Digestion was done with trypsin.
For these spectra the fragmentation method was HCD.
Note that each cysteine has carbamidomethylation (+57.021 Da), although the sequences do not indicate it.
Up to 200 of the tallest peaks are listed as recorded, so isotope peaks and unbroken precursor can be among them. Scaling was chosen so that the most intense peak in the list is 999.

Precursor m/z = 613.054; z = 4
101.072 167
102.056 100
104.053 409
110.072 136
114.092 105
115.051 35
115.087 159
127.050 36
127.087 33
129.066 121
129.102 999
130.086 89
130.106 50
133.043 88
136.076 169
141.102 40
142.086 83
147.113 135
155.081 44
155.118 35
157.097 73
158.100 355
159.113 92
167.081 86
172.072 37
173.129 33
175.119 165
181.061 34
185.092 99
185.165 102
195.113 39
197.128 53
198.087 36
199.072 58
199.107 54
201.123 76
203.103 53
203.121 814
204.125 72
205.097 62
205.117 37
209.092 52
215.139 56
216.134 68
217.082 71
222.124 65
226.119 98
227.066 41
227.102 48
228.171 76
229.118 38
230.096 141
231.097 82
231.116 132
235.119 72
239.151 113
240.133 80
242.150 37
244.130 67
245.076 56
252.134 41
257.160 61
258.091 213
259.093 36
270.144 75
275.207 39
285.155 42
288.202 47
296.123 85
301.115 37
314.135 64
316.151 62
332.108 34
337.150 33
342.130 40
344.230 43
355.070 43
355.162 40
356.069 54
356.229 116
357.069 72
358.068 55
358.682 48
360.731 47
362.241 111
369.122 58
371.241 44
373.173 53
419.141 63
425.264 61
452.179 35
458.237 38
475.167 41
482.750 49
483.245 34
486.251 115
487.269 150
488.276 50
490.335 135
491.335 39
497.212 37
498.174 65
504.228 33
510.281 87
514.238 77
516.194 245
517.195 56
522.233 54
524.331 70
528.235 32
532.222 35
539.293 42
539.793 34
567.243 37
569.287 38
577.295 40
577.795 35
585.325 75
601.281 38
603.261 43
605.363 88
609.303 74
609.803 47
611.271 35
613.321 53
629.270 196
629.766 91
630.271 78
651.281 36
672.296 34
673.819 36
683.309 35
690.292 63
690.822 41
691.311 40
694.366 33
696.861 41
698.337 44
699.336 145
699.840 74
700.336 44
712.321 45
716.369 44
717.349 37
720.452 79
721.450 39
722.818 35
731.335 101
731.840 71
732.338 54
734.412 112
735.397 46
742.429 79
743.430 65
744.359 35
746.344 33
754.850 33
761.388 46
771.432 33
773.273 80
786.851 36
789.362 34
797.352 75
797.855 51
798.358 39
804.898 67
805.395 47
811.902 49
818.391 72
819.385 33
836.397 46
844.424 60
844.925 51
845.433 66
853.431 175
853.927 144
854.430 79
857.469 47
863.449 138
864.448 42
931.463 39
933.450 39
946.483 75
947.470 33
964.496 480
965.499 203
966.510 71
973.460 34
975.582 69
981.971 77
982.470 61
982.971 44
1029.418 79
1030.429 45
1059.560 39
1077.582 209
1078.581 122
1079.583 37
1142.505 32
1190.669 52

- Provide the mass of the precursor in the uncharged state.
  M = (m/z − 1.00728) × 4 = 2448.187 Da.

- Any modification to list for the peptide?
  No.

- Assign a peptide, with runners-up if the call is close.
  {"MVKQPCPSESDIITEEDKSKK": "99%"}

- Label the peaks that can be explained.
  imm(Q) = 101.072, imm(E) = 102.056, imm(M) = 104.053, y1-H2O+ = 129.102, y1-NH3+ = 130.086, y1-H2O+ isotope = 130.106, imm(C(cam)) = 133.043, y1+ = 147.113, a2+ = 203.121, a2+ isotope = 204.125, b2+ = 231.116, y2+ = 275.207, internal PSE-H2O = 296.123, internal PSE = 314.135, internal SDI = 316.151, internal ESD = 332.108, y3-H2O+ = 344.230, internal EDK-H2O = 355.162, internal VKQ = 356.229, y3+ = 362.241, internal EDK = 373.173, internal SESD = 419.141, internal TEED = 475.167, y8++ = 482.750, b4+ = 487.269, b4+ isotope = 488.276, y4+ = 490.335, y4+ isotope = 491.335, internal PSESD = 516.194, internal PSESD isotope = 517.195, y9++ = 539.293, y9++ isotope = 539.793, y15+++ = 569.287, y5+ = 605.363, y12++ = 696.861, y6+ = 734.412, b6+ = 744.359, y13++ = 761.388, y14++ = 804.898, y14++ isotope = 805.395, y15-H2O++ = 844.424, y15-H2O++ isotope = 844.925, y7-H2O+ = 845.433, y15++ = 853.431, y15++ isotope = 853.927, y15++ 2nd isotope = 854.430, y7+ = 863.449, y7+ isotope = 864.448, y16++ = 933.450, y8-H2O+ = 946.483, y8-NH3+ = 947.470, y8+ = 964.496, y8+ isotope = 965.499, y8+ 2nd isotope = 966.510, y17-NH3++ = 973.460, y17++ = 981.971, y17++ isotope = 982.470, y17++ 2nd isotope = 982.971, y9-H2O+ = 1059.560, y9+ = 1077.582, y9+ isotope = 1078.581, y9+ 2nd isotope = 1079.583, y10+ = 1190.669

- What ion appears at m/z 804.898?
  m/z 804.898 corresponds to y14++, i.e. the last 14 residues (SESDIITEEDKSKK), charge 2+.

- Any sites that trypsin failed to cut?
  3, C-terminal to K3, K18 and K20.